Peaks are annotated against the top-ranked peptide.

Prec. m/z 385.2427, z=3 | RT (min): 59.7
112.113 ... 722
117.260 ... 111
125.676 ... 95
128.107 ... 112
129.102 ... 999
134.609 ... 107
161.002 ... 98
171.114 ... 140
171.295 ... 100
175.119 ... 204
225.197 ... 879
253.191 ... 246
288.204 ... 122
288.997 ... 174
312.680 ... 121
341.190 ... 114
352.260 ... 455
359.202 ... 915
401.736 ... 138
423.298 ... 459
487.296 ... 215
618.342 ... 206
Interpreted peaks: 359.202 -> y3, 225.197 -> a2, 112.113 -> a1, 423.298 -> b4, 352.260 -> b3, 253.191 -> b2, 487.296 -> y4, 618.342 -> y5, 175.119 -> y1, 171.114 -> int(VA), 401.736 -> y7++, 341.190 -> y3-H2O
Best match: [+26.0157]-LIVALMKPSR
Reliability: 0.90
PTMs: an acetaldehyde adduct on the N-terminus; Calculated monoisotopic mass: 1152.7053 Da; Backbone bonds with an ion: 7 of 9; Protein match: Annexin A5 (ANXA5, P08758); Organism: Homo sapiens; Observed mass: 1152.706 Da; Stretches of unproven order: L1-I2, P8-S9

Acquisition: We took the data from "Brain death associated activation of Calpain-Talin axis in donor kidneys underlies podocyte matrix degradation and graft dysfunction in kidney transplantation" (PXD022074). Organism of origin: Homo sapiens. Recorded for this sample: run type: fraction series; material: kidney cortex biopsy, pooled; fraction: gel slice 17. The peptides come from proteins digested with trypsin. The mass spectrometer was Q Exactive HF.